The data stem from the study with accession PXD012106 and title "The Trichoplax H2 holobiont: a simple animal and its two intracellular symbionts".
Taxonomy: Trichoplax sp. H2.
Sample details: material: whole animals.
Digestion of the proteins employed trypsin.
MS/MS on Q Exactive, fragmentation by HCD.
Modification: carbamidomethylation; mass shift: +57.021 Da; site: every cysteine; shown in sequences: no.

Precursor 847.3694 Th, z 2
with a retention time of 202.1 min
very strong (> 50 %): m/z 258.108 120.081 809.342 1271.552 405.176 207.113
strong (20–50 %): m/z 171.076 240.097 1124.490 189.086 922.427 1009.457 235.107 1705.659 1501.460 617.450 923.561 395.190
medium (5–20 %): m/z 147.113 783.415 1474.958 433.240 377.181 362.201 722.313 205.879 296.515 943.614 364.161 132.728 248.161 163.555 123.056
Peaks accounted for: y1 +K (147.113) | y2 +T (248.161) | y3 +N (362.201) | y4 +A (433.240) | y6 +CE (722.313) | y7 +S (809.342) | y7²⁺ (405.176) | y8 +I (922.427) | y9 +S (1009.457) | y10 +D (1124.490) | y11 +F (1271.552) | b2 +ST (189.086) | b2-H2O (171.076) | b3-H2O (258.108) | internal SF-CO (207.113) | internal SF (235.107) | Imm-F (120.081)
Interpretation: STSFFDSISCEANTK (confidence 0.99)
Modifications: only the fixed ones
Formula: C71H108N18O28S
Theoretical neutral mass: 1692.7301 Da
Cleavages seen: 11 of 14
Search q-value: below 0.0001
Protein: FFD box profile domain-containing protein (TRIADDRAFT_64222, B3S6N3)
Position in protein: 366-380
Neutral mass: 1692.724 Da
Residues the ladder does not order: S1-T2, S3-F4, C10-E11